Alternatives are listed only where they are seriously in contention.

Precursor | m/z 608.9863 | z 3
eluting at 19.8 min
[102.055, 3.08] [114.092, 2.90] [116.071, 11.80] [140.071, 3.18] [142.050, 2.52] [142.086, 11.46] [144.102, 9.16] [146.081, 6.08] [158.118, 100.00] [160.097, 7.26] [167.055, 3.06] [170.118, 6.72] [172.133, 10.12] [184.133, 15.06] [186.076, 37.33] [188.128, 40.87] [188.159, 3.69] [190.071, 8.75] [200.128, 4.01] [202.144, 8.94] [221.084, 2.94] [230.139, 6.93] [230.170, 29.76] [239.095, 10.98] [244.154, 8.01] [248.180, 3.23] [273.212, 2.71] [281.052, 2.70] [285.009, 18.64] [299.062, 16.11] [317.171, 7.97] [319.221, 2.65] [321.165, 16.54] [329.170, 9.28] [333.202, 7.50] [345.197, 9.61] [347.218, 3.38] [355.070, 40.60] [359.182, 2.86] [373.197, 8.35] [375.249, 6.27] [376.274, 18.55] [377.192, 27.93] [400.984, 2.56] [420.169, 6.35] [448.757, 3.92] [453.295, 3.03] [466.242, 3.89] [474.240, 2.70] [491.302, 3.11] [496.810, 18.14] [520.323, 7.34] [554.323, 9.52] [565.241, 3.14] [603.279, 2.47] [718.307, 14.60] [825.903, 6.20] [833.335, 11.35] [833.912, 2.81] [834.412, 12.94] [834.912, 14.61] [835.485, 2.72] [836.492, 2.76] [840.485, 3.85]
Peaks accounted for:
376.274 → y1
491.302 → y2
453.295 → y4++
496.810 → y5++
554.323 → y6++
345.197 → b1
474.240 → b2
603.279 → b3
718.307 → b4
833.335 → b5
102.055 → E immonium
230.170 → whole tag
Rank 1: (tmt)-DEEDDSGK(tmt)DK(tmt)
How sure: good
Next best: none found
Mods: a TMT 6/10/11-plex tag on the N-terminus, a TMT 6/10/11-plex tag on K8 and a TMT 6/10/11-plex tag on K10; Formula: C67[13C]12H128N15[15N]3O30; Calculated monoisotopic mass: 1823.9357 Da; Explained intensity: 18%; Cleavages seen: 8 of 9; Source protein: Heat shock protein HSP 90-beta (Hsp90ab1, P11499); Residues: 256-265; Neutral mass: 1823.937 Da; Residues whose order the peaks leave open: G7-K8

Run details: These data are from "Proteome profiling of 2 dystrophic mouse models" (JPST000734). In terms of species, the sample is from Mus musculus. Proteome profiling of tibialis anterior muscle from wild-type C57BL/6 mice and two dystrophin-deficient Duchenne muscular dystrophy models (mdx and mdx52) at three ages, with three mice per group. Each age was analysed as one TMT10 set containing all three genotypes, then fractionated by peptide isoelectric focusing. Sample details: strain: C57BL/6 background; material: tibialis anterior muscle; health: mixed: healthy and Duchenne muscular dystrophy models; time: 16 weeks of age; multiplexed genotypes: wild type, mdx, mdx52 (3 mice each); fraction: IEF fraction 12. Protease used: trypsin. Precursors were fragmented using HCD; instrument: Q Exactive.